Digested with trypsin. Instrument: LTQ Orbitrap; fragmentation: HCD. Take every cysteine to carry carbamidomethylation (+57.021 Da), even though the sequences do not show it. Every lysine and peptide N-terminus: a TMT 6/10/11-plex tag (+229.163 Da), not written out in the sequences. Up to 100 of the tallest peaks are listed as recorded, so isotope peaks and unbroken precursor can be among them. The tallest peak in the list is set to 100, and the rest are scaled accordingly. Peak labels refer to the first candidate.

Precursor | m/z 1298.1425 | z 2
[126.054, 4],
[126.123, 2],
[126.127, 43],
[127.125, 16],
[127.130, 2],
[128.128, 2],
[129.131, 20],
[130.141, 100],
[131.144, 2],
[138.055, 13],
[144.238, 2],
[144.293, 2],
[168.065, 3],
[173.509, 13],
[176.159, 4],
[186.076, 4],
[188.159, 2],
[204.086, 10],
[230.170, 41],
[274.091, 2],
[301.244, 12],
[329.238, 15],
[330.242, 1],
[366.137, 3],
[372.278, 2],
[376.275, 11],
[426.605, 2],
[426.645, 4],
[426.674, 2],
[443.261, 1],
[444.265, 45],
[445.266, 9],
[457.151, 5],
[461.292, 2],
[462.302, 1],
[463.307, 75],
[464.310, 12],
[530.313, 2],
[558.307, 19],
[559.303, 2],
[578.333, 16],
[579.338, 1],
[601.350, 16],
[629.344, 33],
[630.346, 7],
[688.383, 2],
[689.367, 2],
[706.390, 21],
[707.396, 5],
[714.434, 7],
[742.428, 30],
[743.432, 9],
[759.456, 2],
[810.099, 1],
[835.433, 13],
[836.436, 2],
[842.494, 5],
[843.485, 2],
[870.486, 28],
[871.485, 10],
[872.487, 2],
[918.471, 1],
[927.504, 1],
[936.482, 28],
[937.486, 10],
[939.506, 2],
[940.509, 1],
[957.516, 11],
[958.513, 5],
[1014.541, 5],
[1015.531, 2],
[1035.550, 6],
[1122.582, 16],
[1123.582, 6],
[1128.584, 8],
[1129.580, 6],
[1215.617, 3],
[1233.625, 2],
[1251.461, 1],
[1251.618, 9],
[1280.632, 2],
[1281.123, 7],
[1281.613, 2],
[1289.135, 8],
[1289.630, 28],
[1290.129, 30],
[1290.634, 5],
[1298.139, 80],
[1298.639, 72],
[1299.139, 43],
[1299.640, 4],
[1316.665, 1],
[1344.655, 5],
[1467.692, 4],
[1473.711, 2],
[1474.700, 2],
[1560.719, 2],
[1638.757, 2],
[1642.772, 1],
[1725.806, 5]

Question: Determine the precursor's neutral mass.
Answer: Using (m/z − 1.00728) × 2, the mass is 2594.270 Da.

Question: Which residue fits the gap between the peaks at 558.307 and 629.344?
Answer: The gap amounts to 71.037; the matching residue is alanine (A) at residue mass 71.037.

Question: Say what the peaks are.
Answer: reporter ion = 126.123, reporter ion = 126.127, reporter ion = 127.125, reporter ion = 127.130, reporter ion = 128.128, reporter ion = 129.131, reporter ion = 130.141, reporter ion = 131.144, intact tag = 230.170, a1 = 301.244, b1 = 329.238, b1+i = 330.242, y1 = 376.275, b2 = 444.265, b2+i = 445.266, y2 = 463.307, y2+i = 464.310, a3 = 530.313, b3 = 558.307, y3 = 578.333, y3+i = 579.338, a4 = 601.350, b4 = 629.344, b4+i = 630.346, y4-H2O = 688.383, y4-NH3 = 689.367, y4 = 706.390, y4+i = 707.396, a5 = 714.434, b5 = 742.428, b5+i = 743.432, y5 = 835.433, y5+i = 836.436, a6 = 842.494, b6 = 870.486, b6+i = 871.485, b6+2i = 872.487, y6-H2O = 918.471, y6 = 936.482, y6+i = 937.486, b7-H2O = 939.506, b7-H2O+i = 940.509, b7 = 957.516, b7+i = 958.513, b8 = 1014.541, y7 = 1035.550, y8 = 1122.582, y8+i = 1123.582, b9 = 1128.584, b9+i = 1129.580, b10 = 1215.617, y9 = 1251.618, precursor-H2O²⁺ = 1289.135, precursor-NH3²⁺ = 1289.630, precursor-NH3²⁺+i = 1290.129, precursor-NH3²⁺+2i = 1290.634, precursor²⁺ = 1298.139, precursor²⁺+i = 1298.639, precursor²⁺+2i = 1299.139, precursor²⁺+3i = 1299.640, a11 = 1316.665, b11 = 1344.655, y11 = 1467.692, b12 = 1473.711, b13 = 1560.719, y13 = 1638.757, b14-NH3 = 1642.772, y14 = 1725.806

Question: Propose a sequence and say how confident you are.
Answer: VDNALQSGNSQ(+0.98)ESVTEQDSK [confident]

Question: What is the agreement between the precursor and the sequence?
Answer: The theoretical m/z is 1298.1429, which gives an error of -0.3 ppm.

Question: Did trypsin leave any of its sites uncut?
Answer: Zero missed sites.

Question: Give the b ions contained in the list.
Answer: b1, b2, b3, b4, b5, b6, b7, b8, b9, b10, b11, b12 and b13.

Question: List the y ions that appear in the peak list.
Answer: y1, y2, y3, y4, y5, y6, y7, y8, y9, y11, y13 and y14.